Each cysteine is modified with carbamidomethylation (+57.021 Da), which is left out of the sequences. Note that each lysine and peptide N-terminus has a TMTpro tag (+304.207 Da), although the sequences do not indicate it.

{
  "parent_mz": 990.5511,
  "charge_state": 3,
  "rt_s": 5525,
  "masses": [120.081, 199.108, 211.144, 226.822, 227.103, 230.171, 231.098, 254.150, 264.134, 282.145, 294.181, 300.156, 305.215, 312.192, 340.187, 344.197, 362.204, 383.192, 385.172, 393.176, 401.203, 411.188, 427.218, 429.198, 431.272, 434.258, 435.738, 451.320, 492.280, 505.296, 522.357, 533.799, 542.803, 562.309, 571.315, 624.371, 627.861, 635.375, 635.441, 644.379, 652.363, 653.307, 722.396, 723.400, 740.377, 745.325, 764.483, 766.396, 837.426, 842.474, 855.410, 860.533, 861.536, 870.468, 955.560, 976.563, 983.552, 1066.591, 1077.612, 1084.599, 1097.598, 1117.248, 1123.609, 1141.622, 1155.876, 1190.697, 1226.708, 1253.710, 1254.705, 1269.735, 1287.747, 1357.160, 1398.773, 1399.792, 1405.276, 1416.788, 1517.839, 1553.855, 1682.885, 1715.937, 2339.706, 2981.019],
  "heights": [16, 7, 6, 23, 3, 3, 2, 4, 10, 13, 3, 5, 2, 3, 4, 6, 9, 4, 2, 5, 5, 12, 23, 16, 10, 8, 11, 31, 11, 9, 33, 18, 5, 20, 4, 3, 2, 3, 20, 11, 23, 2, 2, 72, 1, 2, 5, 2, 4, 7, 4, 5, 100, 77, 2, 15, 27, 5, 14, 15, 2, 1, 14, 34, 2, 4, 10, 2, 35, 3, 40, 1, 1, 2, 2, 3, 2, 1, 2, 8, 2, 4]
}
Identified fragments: 451.320 y1 +K | 522.357 y2 +A | 635.441 y3 +L | 764.483 y4 +E | 861.536 y5 +P | 431.272 y5++ | 976.563 y6 +D | 1077.612 y7 +T | 1190.697 y8 +L | 1287.747 y9 +P | 644.379 y9++ | 1416.788 y10 +E | 1517.839 y11 +T | 1715.937 y13 +PT | 434.258 b1 +E | 505.296 b2 +A | 652.363 b3 +F | 723.400 b4 +A | 870.468 b5 +F | 983.552 b6 +L | 1084.599 b7 +T | 1141.622 b8 +G | 1254.705 b9 +L | 1553.855 b12 +PTT | 1682.885 b13 +E | 1269.735 y9-H2O | 635.375 y9-H2O++ | 1398.773 y10-H2O | 1066.591 b7-H2O | 1123.609 b8-H2O | 624.371 a3 | 842.474 a5 | 955.560 a6 | 1226.708 a9 | 199.108 internal PT | 211.144 internal LP | 227.103 internal EP | 231.098 internal TE | 282.145 internal PTT-H2O | 294.181 internal LPT-H2O | 300.156 internal PTT | 312.192 internal LPT | 340.187 internal EPL | 427.218 internal PLTD | 429.198 internal PTTE | 120.081 F immonium | 305.215 whole tag
Best match: EAFAFLTGLPTTEPLTDPELAK
Probability correct: 99%
PTMs: only the fixed ones; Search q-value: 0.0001; Taxon: Bdellovibrio bacteriovorus; Precursor neutral mass: 2968.631 Da; Residues whose order the peaks leave open: P10-T11

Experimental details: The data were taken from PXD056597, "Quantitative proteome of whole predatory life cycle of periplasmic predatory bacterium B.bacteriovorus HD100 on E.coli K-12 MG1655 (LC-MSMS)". The biological source of the sample is Bdellovibrio bacteriovorus HD100. Recorded for this sample: strain: HD100 and K-12 MG1655; material: cell pellet; genotype: wild type; medium: Ca/HEPES buffer. The proteins were cleaved with trypsin. MS used: Orbitrap Fusion Lumos.